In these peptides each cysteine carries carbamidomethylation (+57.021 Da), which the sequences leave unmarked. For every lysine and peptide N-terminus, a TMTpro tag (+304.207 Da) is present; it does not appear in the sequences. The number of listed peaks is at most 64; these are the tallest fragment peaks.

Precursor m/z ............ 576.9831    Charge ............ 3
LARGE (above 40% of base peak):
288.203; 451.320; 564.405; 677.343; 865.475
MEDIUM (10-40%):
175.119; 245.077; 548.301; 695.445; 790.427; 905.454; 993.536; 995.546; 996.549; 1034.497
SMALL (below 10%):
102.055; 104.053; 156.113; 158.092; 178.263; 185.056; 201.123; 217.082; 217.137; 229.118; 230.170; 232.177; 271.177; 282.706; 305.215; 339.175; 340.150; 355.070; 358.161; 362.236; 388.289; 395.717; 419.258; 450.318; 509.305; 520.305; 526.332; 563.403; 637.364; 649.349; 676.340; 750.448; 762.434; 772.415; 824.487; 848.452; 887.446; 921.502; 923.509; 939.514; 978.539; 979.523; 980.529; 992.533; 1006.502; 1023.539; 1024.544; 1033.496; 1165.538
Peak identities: 451.320 [y1 +K]; 564.405 [y2 +I]; 282.706 [y2 2+]; 695.445 [y3 +M]; 824.487 [y4 +E]; 939.514 [y5 +D]; 419.258 [b1 +N]; 548.301 [b2 +E]; 677.343 [b3 +E]; 790.427 [b4 +I]; 905.454 [b5 +D]; 1034.497 [b6 +E]; 1165.538 [b7 +M]; 921.502 [y5-H2O]; 772.415 [b4-H2O]; 887.446 [b5-H2O]; 520.305 [a2]; 649.349 [a3]; 762.434 [a4]; 1006.502 [a6]; 201.123 [internal-ID-CO]; 217.082 [internal-DE-CO]; 229.118 [internal-ID]; 245.077 [internal-DE]; 340.150 [internal-EID-H2O]; 358.161 [internal-EID]; 102.055 [immonium E]; 104.053 [immonium M]; 305.215 [tag ion]
Rank 1: NEEIDEMIK - 99%
Modifications: only the fixed ones | Elemental formula: C62[13C]14H127N13[15N]4O25S | Monoisotopic mass: 1727.9261 Da | Error: +0.8 ppm | Share of listed intensity explained: 54% | Cleavages seen: 8 of 8 | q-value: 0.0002 | Protein: Myosin regulatory light chain 2, ventricular/cardiac muscle isoform (Myl2, P51667) | Order not shown by the fragments: none

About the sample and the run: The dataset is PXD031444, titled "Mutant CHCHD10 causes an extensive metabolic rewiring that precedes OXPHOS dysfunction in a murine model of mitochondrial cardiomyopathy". The sample analysed here came from Mus musculus. The sample: material: heart. The protease here was trypsin. Measured on Orbitrap Fusion Lumos (HCD).